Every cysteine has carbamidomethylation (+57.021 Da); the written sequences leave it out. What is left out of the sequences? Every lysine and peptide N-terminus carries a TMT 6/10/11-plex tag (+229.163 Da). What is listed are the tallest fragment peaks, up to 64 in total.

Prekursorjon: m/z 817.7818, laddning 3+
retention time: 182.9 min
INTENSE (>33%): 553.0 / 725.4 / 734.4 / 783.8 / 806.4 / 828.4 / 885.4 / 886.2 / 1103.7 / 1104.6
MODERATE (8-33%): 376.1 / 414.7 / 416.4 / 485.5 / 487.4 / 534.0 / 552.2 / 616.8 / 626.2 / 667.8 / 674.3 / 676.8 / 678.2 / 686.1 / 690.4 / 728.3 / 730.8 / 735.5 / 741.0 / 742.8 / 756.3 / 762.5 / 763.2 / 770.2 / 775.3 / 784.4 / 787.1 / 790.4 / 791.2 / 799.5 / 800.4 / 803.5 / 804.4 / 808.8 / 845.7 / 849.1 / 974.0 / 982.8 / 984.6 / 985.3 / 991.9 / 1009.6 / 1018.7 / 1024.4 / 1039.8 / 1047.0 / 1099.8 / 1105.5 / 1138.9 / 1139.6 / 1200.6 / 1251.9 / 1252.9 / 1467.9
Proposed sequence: AAIGTFSNIFTDVGPMLAGLAR (confidence 99%)
Precursor error: +1.7 ppm; Cleavages seen: 12 of 21; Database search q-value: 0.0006; Species: Paratrimastix pyriformis; Observed mass: 2450.324 Da; Order taken from the database: A1-I3, G4-F6, S7-I9, P15-L17, A21-R22
Fragment matches:
  416.4 y4
  485.5 b3
  487.4 y5
  553.0 b9^2
  674.3 y13^2
  676.8 b11^2
  725.4 b12-18^2
  734.4 b12^2
  762.5 a6
  783.8 b13^2
  790.4 b6
  803.5 b14-18^2
  828.4 y8
  885.4 y9
  886.2 y9 13C
  984.6 y10
  1009.6 b18-18^2
  1018.7 b18^2
  1047.0 b19^2
  1099.8 y11
  1103.7 b20^2
  1104.6 b9
  1105.5 b9 13C
  1200.6 y12
  1251.9 b10
  1252.9 b10 13C
  1467.9 b12

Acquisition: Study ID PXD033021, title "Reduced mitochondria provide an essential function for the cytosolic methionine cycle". Taxon: Paratrimastix pyriformis. Conditions of this sample: material: cells; tmt channels: differential centrifugation subcellular fractions (LOPIT). The digestion used trypsin. Precursors were fragmented using CID; instrument: Orbitrap Fusion. MS2 resolution: low (0.5 m/z tolerance).